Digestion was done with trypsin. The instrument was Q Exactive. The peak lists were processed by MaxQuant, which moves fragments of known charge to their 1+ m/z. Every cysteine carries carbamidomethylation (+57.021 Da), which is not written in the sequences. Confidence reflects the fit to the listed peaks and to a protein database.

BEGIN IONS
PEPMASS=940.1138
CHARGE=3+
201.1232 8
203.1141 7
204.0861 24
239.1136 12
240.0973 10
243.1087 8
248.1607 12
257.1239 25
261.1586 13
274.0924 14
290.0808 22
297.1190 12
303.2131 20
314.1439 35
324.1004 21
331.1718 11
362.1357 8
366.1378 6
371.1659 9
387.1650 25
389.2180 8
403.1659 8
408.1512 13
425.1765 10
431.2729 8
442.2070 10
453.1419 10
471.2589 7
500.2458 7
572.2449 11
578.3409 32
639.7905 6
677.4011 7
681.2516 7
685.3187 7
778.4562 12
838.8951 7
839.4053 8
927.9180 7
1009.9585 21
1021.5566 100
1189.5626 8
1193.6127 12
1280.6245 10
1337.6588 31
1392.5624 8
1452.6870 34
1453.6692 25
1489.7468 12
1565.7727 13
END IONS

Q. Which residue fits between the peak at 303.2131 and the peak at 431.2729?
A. The gap amounts to 128.0598; the matching residue is glutamine (Q) at residue mass 128.0586.

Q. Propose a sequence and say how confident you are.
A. ANQQFLVYCEIDGSGN[Deamidated]GWTVFQKR
How sure: very high, 98%

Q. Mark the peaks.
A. 1021.5566 = y8; 314.1439 = b3; 1452.6870 = y13; 578.3409 = y4; 1337.6588 = y12; 257.1239 = internal-QQ; 290.0808 = internal-CE; 324.1004 = internal-YC; 303.2131 = y2; 1565.7727 = y14; 261.1586 = internal-FL; 778.4562 = y6; 1193.6127 = y10; 297.1190 = b3-NH3; 572.2449 = b5-NH3; 1280.6245 = y11; 453.1419 = internal-YCE; 425.1765 = b4-NH3; 442.2070 = b4; 371.1659 = internal-NQQ; 389.2180 = internal-QFL; 243.1087 = internal-NQ; 839.4053 = y15-NH3++; 403.1659 = internal-CEI; 431.2729 = y3; 201.1232 = internal-TV; 927.9180 = y16++; 838.8951 = y15-H2O++; 677.4011 = y5

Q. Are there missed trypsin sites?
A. 1 found, after K23.